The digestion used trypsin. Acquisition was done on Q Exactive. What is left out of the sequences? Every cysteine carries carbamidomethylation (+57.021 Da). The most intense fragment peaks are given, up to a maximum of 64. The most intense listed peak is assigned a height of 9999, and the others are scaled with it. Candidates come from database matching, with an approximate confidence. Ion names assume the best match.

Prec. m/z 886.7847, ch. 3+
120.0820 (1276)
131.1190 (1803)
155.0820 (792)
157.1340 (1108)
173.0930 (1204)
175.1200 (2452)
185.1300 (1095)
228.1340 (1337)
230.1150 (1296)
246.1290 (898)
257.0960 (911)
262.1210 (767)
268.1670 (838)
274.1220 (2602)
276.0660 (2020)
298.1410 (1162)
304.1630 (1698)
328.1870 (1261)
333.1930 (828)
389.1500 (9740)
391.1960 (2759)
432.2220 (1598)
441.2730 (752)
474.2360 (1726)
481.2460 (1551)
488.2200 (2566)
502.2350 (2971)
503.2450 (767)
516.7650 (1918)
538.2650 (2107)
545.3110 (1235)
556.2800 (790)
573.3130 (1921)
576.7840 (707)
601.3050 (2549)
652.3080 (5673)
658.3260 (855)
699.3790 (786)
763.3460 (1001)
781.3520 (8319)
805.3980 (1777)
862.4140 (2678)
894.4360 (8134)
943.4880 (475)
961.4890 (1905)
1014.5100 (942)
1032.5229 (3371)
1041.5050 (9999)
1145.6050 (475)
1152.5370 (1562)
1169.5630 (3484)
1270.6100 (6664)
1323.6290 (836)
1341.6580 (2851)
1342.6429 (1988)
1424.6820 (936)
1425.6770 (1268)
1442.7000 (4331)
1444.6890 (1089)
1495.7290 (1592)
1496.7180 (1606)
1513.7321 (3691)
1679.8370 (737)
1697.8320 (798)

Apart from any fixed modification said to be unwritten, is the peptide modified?
None.

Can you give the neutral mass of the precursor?
With 1.00728 as the proton mass, (m/z − 1.00728) × 3 = 2657.332 Da.

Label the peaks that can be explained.
175.1200 -> y1 | 304.1630 -> y2 | 391.1960 -> y3 | 538.2650 -> y4 | 652.3080 -> y5 | 781.3520 -> y6 | 894.4360 -> y7 | 1041.5050 -> y8 | 1169.5630 -> y9 | 1270.6100 -> y10 | 1341.6580 -> y11 | 1442.7000 -> y12 | 1513.7321 -> y13 | 274.1220 -> b2 | 389.1500 -> b3 | 502.2350 -> b4 | 601.3050 -> b5 | 658.3260 -> b6 | 805.3980 -> b7 | 862.4140 -> b8 | 961.4890 -> b9 | 1032.5229 -> b10 | 1145.6050 -> b11 | 763.3460 -> y6-H2O | 1152.5370 -> y9-NH3 | 1323.6290 -> y11-H2O | 1424.6820 -> y12-H2O | 1425.6770 -> y12-NH3 | 1495.7290 -> y13-H2O | 1496.7180 -> y13-NH3 | 1679.8370 -> y15-H2O | 1014.5100 -> b10-H2O | 246.1290 -> a2 | 573.3130 -> a5 | 155.0820 -> AT-H2O internal | 157.1340 -> AI-CO internal | 173.0930 -> AT internal | 185.1300 -> AI internal | 228.1340 -> GVA internal | 230.1150 -> TQ internal | 262.1210 -> NF internal | 276.0660 -> CD internal | 328.1870 -> DLV internal | 488.2200 -> CDLV internal | 120.0820 -> F immonium

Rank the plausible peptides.
1. LCDLVGFGVAIATATQFIENFSER [99%]